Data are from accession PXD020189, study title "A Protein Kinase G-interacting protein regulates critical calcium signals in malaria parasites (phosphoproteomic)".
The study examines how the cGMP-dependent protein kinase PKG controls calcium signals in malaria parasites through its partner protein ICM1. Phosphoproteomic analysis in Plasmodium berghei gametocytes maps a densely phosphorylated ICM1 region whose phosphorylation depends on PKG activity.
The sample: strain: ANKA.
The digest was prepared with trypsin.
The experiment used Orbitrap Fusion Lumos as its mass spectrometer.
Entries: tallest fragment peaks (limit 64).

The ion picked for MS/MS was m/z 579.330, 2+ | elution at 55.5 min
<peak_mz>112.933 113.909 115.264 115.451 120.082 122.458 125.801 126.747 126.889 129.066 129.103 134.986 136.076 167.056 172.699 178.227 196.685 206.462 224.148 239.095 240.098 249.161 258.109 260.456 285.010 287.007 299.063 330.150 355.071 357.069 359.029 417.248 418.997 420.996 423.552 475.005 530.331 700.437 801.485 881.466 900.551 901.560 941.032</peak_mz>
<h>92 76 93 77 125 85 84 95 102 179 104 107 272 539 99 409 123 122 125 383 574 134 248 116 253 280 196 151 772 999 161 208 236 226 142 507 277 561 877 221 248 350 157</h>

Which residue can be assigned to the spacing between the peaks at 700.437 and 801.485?
They sit 101.048 apart, and that matches threonine (T) (residue mass 101.048).

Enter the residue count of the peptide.
Length: 10 residues.

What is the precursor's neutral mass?
That works out to 1156.645 Da: (m/z − 1.00728) × 2.

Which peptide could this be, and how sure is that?
EQVTGILLER (secure)

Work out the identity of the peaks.
b_2-18 (240.098), b_2 (258.109), y_3 (417.248), y_4 (530.331), y_6 (700.437), y_7 (801.485), y_8 (900.551)

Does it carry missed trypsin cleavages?
No, none.

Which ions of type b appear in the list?
b2.